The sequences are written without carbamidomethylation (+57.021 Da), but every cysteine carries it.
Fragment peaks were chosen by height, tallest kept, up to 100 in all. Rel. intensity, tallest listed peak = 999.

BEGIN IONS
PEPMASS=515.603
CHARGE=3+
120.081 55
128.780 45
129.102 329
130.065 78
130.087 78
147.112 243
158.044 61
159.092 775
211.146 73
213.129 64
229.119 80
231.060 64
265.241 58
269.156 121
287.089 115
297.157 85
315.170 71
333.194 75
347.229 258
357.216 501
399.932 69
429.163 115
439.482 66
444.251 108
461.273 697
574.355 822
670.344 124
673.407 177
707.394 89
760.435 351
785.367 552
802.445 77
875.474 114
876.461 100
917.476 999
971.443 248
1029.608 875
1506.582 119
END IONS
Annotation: 147.112 y1 +K | 347.229 y3 +SI | 461.273 y4 +N | 574.355 y5 +L | 760.435 y6 +W | 875.474 y7 +D | 357.216 b3 +KID | 670.344 b6 +PTD | 785.367 b7 +D | 971.443 b8 +W | 129.102 y1-H2O | 130.087 y1-NH3 | 444.251 y4-NH3 | 269.156 b5-H2O++ | 229.119 internal ID | 231.060 internal DD | 429.163 internal DPTD | 159.092 Imm-W
First choice: KIDPTDDWLNSIK
Confidence: 99%
Elemental formula: C69H109N17O23
Share of listed intensity explained: 62%
Backbone bonds with an ion: 7 of 12
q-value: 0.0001
Measured neutral mass: 1543.787 Da

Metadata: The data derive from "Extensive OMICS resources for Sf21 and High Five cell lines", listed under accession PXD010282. Species listed for the study: Spodoptera frugiperda and Trichoplusia ni. Recorded for this sample: strain: High Five; material: cells; extract: tryptic peptides, high pH reversed-phase prefractionated; method: MaxQuant Andromeda peak list, HCD FTMS. Cleaved with trypsin. The software merged each recognised isotope cluster into one peak at charge 1.